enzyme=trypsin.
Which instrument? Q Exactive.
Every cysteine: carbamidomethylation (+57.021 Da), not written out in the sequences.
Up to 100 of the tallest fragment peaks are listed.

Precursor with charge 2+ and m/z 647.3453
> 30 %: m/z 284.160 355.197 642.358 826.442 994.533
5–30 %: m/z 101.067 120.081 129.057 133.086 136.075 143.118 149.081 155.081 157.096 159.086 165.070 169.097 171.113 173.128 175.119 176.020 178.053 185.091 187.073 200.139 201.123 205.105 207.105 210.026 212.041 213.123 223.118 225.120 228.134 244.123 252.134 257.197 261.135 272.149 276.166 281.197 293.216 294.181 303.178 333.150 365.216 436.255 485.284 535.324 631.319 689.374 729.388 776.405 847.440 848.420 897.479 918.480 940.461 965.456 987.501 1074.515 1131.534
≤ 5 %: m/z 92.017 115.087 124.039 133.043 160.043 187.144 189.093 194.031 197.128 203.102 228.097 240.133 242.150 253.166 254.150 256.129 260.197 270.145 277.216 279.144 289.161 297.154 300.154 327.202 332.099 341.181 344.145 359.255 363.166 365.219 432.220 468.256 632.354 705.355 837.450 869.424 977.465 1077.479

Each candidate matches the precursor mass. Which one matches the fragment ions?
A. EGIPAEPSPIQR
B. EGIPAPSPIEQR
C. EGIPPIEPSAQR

Pick B, EGIPAPSPIEQR. b and y ions matched to peaks: 7 for A, 10 for B and 6 for C.

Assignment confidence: firm, 99%
Matched peaks: y7+ (826.44), y9+ (994.53), y5+ (642.36), y1+ (175.12), b2+ (187.07), y8+ (897.48), y6+ (729.39), y2+ (303.18), b3+ (300.15), y3+ (432.22), internal APS (256.13)